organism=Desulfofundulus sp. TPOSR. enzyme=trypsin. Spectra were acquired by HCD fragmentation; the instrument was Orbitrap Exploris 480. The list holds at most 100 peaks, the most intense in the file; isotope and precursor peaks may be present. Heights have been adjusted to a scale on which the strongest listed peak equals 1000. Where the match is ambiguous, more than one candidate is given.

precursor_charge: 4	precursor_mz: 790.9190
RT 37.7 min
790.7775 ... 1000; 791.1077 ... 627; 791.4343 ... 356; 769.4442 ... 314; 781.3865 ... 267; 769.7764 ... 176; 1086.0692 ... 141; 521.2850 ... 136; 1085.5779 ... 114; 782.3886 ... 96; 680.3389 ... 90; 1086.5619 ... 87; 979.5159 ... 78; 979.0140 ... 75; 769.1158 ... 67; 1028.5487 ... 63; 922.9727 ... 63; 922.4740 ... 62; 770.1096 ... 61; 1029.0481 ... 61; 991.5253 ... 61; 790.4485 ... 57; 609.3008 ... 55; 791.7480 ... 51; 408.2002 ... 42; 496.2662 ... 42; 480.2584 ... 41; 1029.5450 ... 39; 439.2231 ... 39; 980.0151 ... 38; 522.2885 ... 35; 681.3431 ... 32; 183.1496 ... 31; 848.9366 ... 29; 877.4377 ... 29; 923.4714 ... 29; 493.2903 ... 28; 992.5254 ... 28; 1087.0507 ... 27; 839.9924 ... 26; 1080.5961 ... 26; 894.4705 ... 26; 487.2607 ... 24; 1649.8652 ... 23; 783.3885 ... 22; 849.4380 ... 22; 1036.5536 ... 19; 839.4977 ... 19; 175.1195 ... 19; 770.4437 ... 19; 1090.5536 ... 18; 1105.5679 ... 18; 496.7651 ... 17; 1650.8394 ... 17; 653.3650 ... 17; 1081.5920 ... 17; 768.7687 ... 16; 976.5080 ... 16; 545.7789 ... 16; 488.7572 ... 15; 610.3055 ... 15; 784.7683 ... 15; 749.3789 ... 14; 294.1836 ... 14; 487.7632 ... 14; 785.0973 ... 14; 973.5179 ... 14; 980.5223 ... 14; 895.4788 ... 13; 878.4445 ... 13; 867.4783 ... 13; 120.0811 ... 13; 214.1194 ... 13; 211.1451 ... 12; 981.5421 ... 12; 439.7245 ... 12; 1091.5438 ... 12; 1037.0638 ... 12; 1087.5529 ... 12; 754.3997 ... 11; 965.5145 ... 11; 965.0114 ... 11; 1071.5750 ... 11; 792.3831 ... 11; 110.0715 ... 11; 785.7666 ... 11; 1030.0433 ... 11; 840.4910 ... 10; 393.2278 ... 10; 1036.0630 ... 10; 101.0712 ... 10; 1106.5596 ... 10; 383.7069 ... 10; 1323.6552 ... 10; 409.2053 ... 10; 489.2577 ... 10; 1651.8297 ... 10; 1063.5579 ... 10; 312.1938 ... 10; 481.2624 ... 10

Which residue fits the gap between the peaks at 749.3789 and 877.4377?
The gap comes to 128.0588. The residue that fits is glutamine (Q), residue mass 128.0586.

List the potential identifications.
AAQHIPMQVNPATSHLFIVNPLTAESFAR
Conf.: 0.99

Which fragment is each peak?
175.12  y1
393.23  y3
480.26  y4
609.30  y5
680.34  y6
781.39  y7
894.47  y8
991.53  y9
496.27  y9++
1105.57  y10
1036.06  y19++
408.20  b4
521.29  b5
749.38  b7
877.44  b8
439.22  b8++
976.51  b9
488.76  b9++
1090.55  b10
545.78  b10++
848.94  b16++
922.47  b17++
979.01  b18++
1028.55  b19++
1085.58  b20++
973.52  y9-H2O
487.26  y9-H2O++
493.29  a5
849.44  a8
183.15  int IP-CO
211.15  int IP
214.12  int VN
294.18  int PLT-H2O
312.19  int PLT
101.07  imm(Q)
110.07  imm(H)
120.08  imm(F)
409.21  b4 M+1
439.72  b8++ M+1
481.26  y4 M+1
487.76  y9-H2O++ M+1
489.26  b9++ M+1
496.77  y9++ M+1
522.29  b5 M+1
610.31  y5 M+1
681.34  y6 M+1
782.39  y7 M+1
783.39  y7 M+2
878.44  b8 M+1
895.48  y8 M+1
922.97  b17++ M+1
923.47  b17++ M+2
979.52  b18++ M+1
980.02  b18++ M+2
980.52  b18++ M+3
992.53  y9 M+1
1029.05  b19++ M+1
1029.55  b19++ M+2
1030.04  b19++ M+3

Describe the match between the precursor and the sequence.
Computed m/z 790.9145, giving +5.7 ppm error.